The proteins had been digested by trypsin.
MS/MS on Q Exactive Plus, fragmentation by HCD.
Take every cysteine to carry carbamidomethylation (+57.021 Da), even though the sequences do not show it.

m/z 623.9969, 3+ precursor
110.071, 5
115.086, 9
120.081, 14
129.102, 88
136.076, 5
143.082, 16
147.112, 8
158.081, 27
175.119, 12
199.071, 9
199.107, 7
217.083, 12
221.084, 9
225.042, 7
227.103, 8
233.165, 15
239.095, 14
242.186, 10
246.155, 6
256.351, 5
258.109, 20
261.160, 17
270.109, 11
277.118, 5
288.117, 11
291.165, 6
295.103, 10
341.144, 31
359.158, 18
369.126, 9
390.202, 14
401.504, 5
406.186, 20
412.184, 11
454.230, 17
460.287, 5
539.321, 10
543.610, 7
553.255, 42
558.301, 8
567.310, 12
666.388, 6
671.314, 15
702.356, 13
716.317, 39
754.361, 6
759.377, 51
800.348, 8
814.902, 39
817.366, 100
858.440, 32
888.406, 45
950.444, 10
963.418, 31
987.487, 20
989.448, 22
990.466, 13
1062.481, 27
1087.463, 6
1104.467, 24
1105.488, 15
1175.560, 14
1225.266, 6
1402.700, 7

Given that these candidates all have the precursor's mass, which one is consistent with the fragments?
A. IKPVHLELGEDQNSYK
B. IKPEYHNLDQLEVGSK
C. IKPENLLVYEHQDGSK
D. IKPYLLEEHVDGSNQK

C

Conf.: 99%
Assigned peaks:
  110.071 immonium H
  129.102 y1-H2O
  136.076 immonium Y
  147.112 y1
  242.186 b2
  291.165 y3
  406.186 y4
  671.314 y6
  800.348 y7
  814.902 y14++
  963.418 y8
  1062.481 y9
  1175.560 y10
  1402.700 y12